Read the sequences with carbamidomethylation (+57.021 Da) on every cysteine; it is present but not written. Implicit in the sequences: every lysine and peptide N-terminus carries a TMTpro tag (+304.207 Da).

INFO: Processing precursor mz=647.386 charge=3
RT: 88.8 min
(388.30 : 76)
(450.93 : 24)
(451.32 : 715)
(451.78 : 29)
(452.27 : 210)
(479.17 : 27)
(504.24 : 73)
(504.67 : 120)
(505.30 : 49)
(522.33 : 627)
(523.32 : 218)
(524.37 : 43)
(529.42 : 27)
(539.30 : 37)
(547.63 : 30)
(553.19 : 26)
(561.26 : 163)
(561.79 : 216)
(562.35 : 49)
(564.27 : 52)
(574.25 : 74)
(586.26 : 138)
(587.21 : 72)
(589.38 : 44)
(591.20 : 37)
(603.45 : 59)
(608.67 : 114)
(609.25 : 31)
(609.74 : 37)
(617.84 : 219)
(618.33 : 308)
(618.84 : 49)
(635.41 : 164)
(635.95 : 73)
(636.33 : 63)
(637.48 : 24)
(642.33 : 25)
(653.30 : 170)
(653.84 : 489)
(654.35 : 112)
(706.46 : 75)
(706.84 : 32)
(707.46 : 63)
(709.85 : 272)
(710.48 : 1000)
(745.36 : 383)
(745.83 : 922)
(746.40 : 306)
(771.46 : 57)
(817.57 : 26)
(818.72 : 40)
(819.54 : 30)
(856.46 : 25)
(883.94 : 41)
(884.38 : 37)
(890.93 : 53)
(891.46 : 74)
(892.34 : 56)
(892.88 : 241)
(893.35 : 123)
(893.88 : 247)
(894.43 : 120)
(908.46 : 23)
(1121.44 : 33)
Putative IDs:
1. ADFQANGILALAK [0.90]
Matched intensity: 44%
Source protein: Arginine--tRNA ligase (argS, A0ABY3WGN2)
Location: 39-51
Neutral mass: 1939.136 Da
Order taken from the database: A1-G7
Ion assignments:
| m/z | ion |
|---|---|
| 745.83 | b12^2 |
| 451.32 | y1 |
| 522.33 | y2 |
| 653.84 | b10^2 |
| 618.33 | b9^2 |
| 709.85 | b11^2 |
| 523.32 | y2 13C |
| 561.79 | b8^2 |
| 635.41 | y3 |
| 504.67 | b7^2 |
| 706.46 | y4 |
| 1121.44 | b8 |

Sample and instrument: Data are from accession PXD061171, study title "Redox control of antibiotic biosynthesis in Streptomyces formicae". The sample material stems from Streptomyces formicae. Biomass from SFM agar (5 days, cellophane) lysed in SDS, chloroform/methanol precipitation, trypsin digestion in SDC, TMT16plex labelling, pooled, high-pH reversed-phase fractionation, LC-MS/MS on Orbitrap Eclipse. Sample conditions: material: whole-cell biomass; medium: SFM agar; time: 5 days growth. The peptides result from digestion with trypsin. These are CID spectra acquired on Orbitrap Eclipse. Fragments were measured at unit resolution, so match them within 0.5 m/z.